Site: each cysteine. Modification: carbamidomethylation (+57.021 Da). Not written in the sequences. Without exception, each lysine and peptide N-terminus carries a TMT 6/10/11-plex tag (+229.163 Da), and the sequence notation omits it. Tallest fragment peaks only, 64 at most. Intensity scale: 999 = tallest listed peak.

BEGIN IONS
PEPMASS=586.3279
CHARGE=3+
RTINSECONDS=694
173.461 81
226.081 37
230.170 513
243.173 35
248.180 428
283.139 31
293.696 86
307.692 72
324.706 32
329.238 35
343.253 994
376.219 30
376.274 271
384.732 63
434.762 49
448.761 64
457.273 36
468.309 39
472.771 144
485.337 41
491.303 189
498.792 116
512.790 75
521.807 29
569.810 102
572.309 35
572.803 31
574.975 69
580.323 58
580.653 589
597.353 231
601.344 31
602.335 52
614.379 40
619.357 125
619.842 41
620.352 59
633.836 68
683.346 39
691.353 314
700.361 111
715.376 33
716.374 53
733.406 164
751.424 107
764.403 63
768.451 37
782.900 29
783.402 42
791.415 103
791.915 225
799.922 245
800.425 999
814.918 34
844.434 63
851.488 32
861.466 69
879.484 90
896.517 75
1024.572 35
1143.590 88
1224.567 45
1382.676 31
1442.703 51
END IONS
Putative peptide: VREPGQQNQDK - very strong
Formula: C68[13C]8H127N21[15N]2O24
Precursor mass error: -0.8 ppm
Explained intensity: 47%
Bond coverage: 9 of 10
Measured neutral mass: 1755.962 Da
Stretches of unproven order: P4-G5
Fragment annotation: whole tag = 230.170, b2++ = 243.173, int(PGQ) = 283.139, b3++ = 307.692, b1 = 329.238, b5-NH3++ = 376.219, y1 = 376.274, b5++ = 384.732, b6++ = 448.761, b2-NH3 = 468.309, b2 = 485.337, y2 = 491.303, b7++ = 512.790, b8++ = 569.810, y8++ = 572.309, parent-H2O+++ = 580.323, parent-NH3+++ = 580.653, b3-NH3 = 597.353, y3-H2O = 601.344, y3-NH3 = 602.335, b3 = 614.379, y3 = 619.357, b9++ = 633.836, b10++ = 691.353, y4-NH3 = 716.374, y4 = 733.406, b5-NH3 = 751.424, b5 = 768.451, y5-NH3 = 844.434, y5 = 861.466, b6-NH3 = 879.484, b6 = 896.517, b7 = 1024.572, y8 = 1143.590

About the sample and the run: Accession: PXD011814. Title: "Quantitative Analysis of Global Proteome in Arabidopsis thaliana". The sample analysed here came from Arabidopsis thaliana. Conditions of this sample: material: seedling. Digest: trypsin. Fragmentation by HCD; spectra measured on Q Exactive.